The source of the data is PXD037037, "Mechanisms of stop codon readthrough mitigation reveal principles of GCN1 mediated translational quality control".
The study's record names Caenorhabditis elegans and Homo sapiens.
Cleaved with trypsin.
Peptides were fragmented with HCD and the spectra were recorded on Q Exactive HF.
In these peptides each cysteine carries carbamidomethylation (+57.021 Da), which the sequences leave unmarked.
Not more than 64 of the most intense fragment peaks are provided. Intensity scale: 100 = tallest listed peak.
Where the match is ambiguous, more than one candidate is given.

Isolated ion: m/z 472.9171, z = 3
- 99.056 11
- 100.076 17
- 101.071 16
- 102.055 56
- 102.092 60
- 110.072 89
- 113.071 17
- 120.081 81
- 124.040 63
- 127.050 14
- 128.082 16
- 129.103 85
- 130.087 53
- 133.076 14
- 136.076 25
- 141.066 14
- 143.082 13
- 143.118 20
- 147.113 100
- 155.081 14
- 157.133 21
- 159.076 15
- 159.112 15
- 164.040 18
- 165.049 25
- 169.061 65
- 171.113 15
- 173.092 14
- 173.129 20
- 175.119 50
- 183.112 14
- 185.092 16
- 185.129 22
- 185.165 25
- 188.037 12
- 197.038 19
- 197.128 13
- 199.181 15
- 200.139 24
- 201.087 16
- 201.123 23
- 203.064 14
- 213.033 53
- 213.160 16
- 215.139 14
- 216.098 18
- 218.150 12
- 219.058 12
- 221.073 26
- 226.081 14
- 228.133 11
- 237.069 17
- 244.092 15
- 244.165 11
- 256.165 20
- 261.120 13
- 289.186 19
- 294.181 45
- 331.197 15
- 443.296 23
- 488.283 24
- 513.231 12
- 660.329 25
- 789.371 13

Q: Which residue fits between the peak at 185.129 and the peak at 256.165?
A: The residue matching the gap of 71.036 is alanine (A), residue mass 71.037.

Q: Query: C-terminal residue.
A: Lysine, written K.

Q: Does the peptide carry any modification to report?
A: No reportable modification.

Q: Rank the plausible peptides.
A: IAAVTTAEGDAQAAK
Match confidence: 99%

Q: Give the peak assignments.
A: 147.113 is y1 | 129.103 is y1-H2O | 102.055 is immonium E | 130.087 is y1-NH3 | 660.329 is y7 | 488.283 is y5 | 200.139 is y2-H2O | 201.123 is y2-NH3 | 185.129 is b2 | 157.133 is a2 | 256.165 is b3 | 289.186 is y3 | 101.071 is immonium Q | 789.371 is y8 | 218.150 is y2

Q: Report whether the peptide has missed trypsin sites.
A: None.

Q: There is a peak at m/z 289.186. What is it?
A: The annotation at m/z 289.186 is y3, which stands for the last 3 residues (AAK), charge 1+.

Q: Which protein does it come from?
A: Mitochondrial prohibitin complex protein 1 (phb-1, Q9BKU4, Caenorhabditis elegans), residues 211 to 225.